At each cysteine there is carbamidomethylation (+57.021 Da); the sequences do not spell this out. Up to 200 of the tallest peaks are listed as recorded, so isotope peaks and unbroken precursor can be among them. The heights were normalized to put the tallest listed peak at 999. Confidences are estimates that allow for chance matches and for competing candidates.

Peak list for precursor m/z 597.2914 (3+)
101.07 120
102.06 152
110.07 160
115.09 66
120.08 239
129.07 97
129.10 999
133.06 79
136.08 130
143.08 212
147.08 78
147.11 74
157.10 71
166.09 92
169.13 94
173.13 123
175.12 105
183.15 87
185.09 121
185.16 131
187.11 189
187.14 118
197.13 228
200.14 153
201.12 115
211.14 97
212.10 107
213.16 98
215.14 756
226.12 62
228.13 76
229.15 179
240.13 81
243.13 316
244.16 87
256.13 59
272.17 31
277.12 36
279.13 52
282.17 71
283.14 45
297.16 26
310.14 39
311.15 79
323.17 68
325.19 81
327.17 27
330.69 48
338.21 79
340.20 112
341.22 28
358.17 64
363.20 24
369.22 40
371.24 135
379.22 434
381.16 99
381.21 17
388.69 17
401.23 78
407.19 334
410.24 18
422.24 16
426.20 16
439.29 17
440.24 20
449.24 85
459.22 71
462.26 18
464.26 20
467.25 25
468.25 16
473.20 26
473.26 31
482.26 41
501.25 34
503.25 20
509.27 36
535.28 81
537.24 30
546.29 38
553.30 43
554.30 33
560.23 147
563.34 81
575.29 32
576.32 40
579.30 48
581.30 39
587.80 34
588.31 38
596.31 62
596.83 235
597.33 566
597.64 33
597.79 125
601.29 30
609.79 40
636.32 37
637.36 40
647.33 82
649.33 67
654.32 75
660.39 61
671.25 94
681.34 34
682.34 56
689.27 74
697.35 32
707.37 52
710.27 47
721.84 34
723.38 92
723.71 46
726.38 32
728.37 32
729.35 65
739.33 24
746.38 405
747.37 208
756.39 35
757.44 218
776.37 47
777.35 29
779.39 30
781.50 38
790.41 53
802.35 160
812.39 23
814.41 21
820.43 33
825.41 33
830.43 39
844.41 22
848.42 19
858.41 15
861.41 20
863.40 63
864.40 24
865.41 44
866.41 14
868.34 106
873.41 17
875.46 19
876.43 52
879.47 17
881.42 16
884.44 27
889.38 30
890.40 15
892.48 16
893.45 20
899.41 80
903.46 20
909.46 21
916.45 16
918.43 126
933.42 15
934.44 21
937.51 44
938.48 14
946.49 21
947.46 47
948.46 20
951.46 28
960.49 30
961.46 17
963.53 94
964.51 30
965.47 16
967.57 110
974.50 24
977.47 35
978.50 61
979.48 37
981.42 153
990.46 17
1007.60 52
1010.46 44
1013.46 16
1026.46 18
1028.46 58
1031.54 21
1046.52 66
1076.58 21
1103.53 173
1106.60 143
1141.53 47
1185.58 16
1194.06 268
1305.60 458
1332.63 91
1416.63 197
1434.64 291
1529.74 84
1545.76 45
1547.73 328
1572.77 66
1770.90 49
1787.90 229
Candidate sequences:
- EILESDGKGDPNKPSGF - very high, 99%
Calculated mass: 1788.8530 Da
Error: -0.4 ppm
Matched intensity: 26%
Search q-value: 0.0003
Protein: PDZ and LIM domain protein 1 (Pdlim1, O70400)
Location: 219-235
Species: Mus musculus
Precursor neutral mass: 1788.852 Da
Ion assignments:
ion	m/z
a2	215.14
y13	1305.60
y7	746.38
y4	407.19
y15	1547.73
b2	243.13
y14	1434.64
F immonium	120.08
y14-H2O	1416.63
a1	102.06
y9	918.43
int(PNK)	340.20
y1	166.09
y5	535.28
b3-H2O	338.21
y6	649.33
y10	1046.52
y7-NH3	729.35
int(DGKG)	358.17
b11	1141.53
y12²⁺	609.79
int(PNKPSG)	581.30
y3	310.14
y7-H2O	728.37
b4-H2O	467.25
y8	861.41
b10-H2O	1026.46
b4-H2O 13C	468.25

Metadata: Sample origin: Mus musculus. FACS-sorted cells or tissue homogenised in 6 M guanidine HCl, 80% acetonitrile precipitation, HLB µElution SPE, reduction and alkylation; nano-flow LC-MS/MS on Q Exactive Plus, data-dependent acquisition, PEAKS identification. Prep note: protease digestion skipped.